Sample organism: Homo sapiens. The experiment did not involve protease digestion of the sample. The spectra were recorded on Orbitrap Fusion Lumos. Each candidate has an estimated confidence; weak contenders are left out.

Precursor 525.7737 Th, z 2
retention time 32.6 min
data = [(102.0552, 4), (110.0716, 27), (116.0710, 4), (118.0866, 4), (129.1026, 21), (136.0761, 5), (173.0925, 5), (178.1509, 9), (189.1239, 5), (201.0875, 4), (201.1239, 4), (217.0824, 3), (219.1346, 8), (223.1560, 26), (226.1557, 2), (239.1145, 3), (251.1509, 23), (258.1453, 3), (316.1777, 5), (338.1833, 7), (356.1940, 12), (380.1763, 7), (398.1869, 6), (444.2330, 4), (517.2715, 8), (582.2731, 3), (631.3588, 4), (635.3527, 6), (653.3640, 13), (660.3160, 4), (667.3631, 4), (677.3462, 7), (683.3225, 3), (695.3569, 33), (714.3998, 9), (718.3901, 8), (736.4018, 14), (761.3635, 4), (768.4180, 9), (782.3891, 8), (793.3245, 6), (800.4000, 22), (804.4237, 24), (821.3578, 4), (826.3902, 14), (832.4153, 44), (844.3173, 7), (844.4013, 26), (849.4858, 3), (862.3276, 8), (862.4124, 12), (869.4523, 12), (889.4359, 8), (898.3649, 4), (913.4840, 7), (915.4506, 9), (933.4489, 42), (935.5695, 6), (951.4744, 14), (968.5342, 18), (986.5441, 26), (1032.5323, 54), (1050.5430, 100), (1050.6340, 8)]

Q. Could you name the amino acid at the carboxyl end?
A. The residue is valine (V).

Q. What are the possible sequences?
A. HIM(ox)PTVHTV
ID confidence: 99%
Lower-ranked matches: none

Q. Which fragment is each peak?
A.
1050.5430  precursor+
832.4153  b(7)+
695.3569  b(6)+
110.0716  imm(H)
223.1560  a(2)+
804.4237  a(7)+
251.1509  b(2)+
800.4000  y(7)+
736.4018  y(7)-CH4SO+
653.3640  y(6)+
356.1940  y(3)+
768.4180  b(7)-CH4SO+
915.4506  b(8)-H2O+
782.3891  y(7)-H2O+
219.1346  y(2)+
338.1833  y(3)-H2O+
913.4840  y(8)+
380.1763  b(3)-H2O+
677.3462  b(6)-H2O+
398.1869  b(3)+
635.3527  y(6)-H2O+
631.3588  b(6)-CH4SO+
118.0866  y(1)+
667.3631  a(6)+
201.1239  y(2)-H2O+
849.4858  y(8)-CH4SO+